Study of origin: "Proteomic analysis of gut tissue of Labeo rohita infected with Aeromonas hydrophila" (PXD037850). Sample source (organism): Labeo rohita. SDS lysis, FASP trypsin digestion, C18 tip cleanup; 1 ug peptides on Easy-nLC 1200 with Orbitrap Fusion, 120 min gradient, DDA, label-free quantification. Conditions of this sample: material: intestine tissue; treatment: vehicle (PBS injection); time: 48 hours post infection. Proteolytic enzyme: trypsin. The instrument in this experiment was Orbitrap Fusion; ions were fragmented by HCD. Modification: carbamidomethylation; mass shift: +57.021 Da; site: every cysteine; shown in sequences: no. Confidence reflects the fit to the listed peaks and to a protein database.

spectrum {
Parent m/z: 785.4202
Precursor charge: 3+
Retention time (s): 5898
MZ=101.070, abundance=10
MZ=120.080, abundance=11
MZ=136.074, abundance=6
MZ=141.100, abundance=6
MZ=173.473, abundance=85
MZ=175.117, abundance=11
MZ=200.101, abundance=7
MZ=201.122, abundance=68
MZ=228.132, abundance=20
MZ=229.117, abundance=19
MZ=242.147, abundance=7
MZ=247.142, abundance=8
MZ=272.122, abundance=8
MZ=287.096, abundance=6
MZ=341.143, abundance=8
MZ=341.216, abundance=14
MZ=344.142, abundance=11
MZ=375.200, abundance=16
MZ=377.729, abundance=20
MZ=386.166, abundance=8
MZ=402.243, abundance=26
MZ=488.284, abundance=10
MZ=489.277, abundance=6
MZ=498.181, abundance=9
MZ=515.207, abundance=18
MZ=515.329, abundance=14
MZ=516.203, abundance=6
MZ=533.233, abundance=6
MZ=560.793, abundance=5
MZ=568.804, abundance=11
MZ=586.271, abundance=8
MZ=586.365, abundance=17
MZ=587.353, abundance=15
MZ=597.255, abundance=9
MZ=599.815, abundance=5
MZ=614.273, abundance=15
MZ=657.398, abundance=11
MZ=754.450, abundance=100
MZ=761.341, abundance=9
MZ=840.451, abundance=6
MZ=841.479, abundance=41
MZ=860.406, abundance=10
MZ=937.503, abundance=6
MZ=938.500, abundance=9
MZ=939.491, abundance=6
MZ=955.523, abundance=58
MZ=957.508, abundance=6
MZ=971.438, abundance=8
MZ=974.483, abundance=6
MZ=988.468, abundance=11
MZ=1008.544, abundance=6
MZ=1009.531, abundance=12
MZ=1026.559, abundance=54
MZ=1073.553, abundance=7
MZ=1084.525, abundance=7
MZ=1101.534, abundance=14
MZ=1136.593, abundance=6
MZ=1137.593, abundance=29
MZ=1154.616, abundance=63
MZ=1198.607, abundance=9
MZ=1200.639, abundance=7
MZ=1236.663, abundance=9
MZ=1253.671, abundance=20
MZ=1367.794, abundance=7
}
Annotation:
- 175.117: y1
- 402.243: y4
- 515.329: y5
- 586.365: y6
- 657.398: y7
- 754.450: y8
- 377.729: y8^2+
- 841.479: y9
- 955.523: y10
- 1026.559: y11
- 1154.616: y12
- 1253.671: y13
- 229.117: b2
- 344.142: b3
- 515.207: b5
- 614.273: b6
- 761.341: b7
- 860.406: b8
- 988.468: b9
- 1101.534: b10
- 937.503: y10-H2O
- 938.500: y10-NH3
- 1008.544: y11-H2O
- 1009.531: y11-NH3
- 1136.593: y12-H2O
- 1137.593: y12-NH3
- 568.804: y12-H2O^2+
- 1236.663: y13-NH3
- 498.181: b5-NH3
- 971.438: b9-NH3
- 1084.525: b10-NH3
- 201.122: a2
- 1073.553: a10
- 200.101: int. QA
- 228.132: int. VQ
- 242.147: int. QL
- 247.142: int. VF
- 287.096: int. DNG
- 341.216: int. VQL
- 375.200: int. FVQ
- 386.166: int. DNGV
- 488.284: int. FVQL
- 101.070: Q immonium
- 120.080: F immonium
Best candidate: DIDNGVFVQLVQANSPAALGGLR
P(correct): 99%
PTMs: none; Theoretical neutral mass: 2353.2390 Da; Error: -0.1 ppm; Explained intensity: 79%; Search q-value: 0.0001; Protein: Syndecan binding 2 (ROHU_030199, A0A498LUF9); Measured neutral mass: 2353.239 Da; Residues the ladder does not order: D1-I2, N4-G5, G20-L22